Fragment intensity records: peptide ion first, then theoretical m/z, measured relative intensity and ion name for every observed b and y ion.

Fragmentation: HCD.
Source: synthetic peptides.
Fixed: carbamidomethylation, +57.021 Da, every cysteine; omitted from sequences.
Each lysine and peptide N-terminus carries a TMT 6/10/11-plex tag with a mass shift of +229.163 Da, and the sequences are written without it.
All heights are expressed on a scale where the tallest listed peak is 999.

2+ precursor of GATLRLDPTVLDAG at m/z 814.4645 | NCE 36
m/z: 147.076, ab: 20, label: y2
m/z: 262.103, ab: 10, label: y3
m/z: 287.192, ab: 10, label: b1
m/z: 358.229, ab: 10, label: b2
m/z: 459.276, ab: 20, label: b3
m/z: 478.790, ab: 999, label: b7^2+
m/z: 527.316, ab: 10, label: b8^2+
m/z: 572.361, ab: 20, label: b4
m/z: 577.840, ab: 60, label: b9^2+
m/z: 627.374, ab: 90, label: b10^2+
m/z: 672.356, ab: 30, label: y7
m/z: 683.916, ab: 70, label: b11^2+
m/z: 728.462, ab: 10, label: b5
m/z: 741.430, ab: 390, label: b12^2+
m/z: 776.948, ab: 50, label: b13^2+
m/z: 956.573, ab: 90, label: b7
m/z: 1253.741, ab: 20, label: b10

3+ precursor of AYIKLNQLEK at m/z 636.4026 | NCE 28
m/z: 301.207, ab: 319, label: b1
m/z: 376.276, ab: 362, label: y1
m/z: 464.271, ab: 232, label: b2
m/z: 467.810, ab: 449, label: b4^2+
m/z: 505.318, ab: 405, label: y2
m/z: 524.352, ab: 594, label: b5^2+
m/z: 577.355, ab: 159, label: b3
m/z: 581.373, ab: 680, label: b6^2+
m/z: 618.402, ab: 565, label: y3
m/z: 645.403, ab: 999, label: b7^2+
m/z: 665.927, ab: 420, label: y7^2+
m/z: 701.945, ab: 608, label: b8^2+
m/z: 722.469, ab: 333, label: y8^2+
m/z: 746.461, ab: 261, label: y4
m/z: 766.466, ab: 492, label: b9^2+
m/z: 804.000, ab: 565, label: y9^2+
m/z: 860.504, ab: 246, label: y5

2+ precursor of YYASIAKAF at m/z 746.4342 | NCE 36
m/z: 166.086, ab: 60, label: y1
m/z: 393.234, ab: 779, label: b1
m/z: 556.297, ab: 579, label: b2
m/z: 594.381, ab: 340, label: y3
m/z: 627.334, ab: 360, label: b3
m/z: 628.376, ab: 519, label: b7^2+
m/z: 663.895, ab: 330, label: b8^2+
m/z: 665.418, ab: 679, label: y4
m/z: 714.366, ab: 769, label: b4
m/z: 778.502, ab: 260, label: y5
m/z: 827.450, ab: 480, label: b5
m/z: 865.534, ab: 460, label: y6
m/z: 898.487, ab: 609, label: b6
m/z: 936.572, ab: 539, label: y7
m/z: 1099.635, ab: 999, label: y8